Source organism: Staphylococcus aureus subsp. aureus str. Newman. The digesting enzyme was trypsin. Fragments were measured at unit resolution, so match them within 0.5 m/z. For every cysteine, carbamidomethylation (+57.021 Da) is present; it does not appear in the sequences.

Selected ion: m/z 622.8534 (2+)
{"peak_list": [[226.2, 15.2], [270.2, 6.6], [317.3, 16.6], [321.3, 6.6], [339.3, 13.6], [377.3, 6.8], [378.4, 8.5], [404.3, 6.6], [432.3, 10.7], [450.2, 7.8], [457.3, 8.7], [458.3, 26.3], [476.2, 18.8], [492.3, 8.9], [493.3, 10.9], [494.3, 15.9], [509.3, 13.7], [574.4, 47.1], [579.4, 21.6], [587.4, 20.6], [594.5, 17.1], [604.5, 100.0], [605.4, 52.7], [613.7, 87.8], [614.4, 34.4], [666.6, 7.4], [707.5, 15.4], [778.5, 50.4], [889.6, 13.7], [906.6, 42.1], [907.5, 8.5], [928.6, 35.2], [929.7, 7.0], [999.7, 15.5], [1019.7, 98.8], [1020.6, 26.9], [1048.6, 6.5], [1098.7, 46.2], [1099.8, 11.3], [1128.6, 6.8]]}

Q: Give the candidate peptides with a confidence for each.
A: PKLQAQFDAVK
Confidence in the match: firm, 99%

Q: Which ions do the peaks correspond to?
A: {"317.3": "y3", "432.3": "y4", "579.4": "y5", "707.5": "y6", "778.5": "y7", "906.6": "y8", "1019.7": "y9", "574.4": "y10^2", "226.2": "b2", "339.3": "b3", "666.6": "b6", "928.6": "b8", "999.7": "b9", "1098.7": "b10", "889.6": "y8-17", "321.3": "b3-18", "450.2": "b4-17", "613.7": "prec-18^2", "907.5": "y8+i", "929.7": "b8+i", "1020.6": "y9+i", "1099.8": "b10+i"}

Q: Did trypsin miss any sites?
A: 1 (after K2).